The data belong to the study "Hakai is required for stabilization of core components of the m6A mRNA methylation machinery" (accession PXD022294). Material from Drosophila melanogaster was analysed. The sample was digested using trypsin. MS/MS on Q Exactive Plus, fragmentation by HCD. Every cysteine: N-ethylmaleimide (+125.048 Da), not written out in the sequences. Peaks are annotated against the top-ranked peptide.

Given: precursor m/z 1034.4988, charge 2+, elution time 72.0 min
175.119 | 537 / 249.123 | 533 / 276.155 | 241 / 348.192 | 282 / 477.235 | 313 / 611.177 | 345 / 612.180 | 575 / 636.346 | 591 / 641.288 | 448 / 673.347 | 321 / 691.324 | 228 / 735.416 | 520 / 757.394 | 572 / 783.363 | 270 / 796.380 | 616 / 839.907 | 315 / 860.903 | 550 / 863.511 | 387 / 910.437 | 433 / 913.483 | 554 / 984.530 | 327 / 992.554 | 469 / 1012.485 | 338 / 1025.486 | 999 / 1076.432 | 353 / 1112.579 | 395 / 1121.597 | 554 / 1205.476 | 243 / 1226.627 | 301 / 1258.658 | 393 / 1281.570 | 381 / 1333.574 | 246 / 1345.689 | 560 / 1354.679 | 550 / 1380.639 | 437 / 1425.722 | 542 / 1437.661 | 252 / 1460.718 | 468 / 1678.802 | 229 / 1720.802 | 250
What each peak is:
- 175.119: y1
- 636.346: y5
- 735.416: y6
- 863.511: y7
- 992.554: y8
- 1121.597: y9
- 1258.658: y10
- 1345.689: y11
- 673.347: y11++
- 1460.718: y12
- 796.380: y13++
- 1720.802: y14
- 860.903: y14++
- 910.437: y15++
- 249.123: b2
- 348.192: b3
- 477.235: b4
- 1076.432: b9
- 1205.476: b10
- 1333.574: b11
- 1025.486: prec-H2O++
Sequence: TFVEMDSHEEKVYQAVR, 0.99
Molecular formula: C90H138N24O30S
Calculated mass: 2066.9731 Da
Intensity explained: 57%
Bonds covered: 12 of 16
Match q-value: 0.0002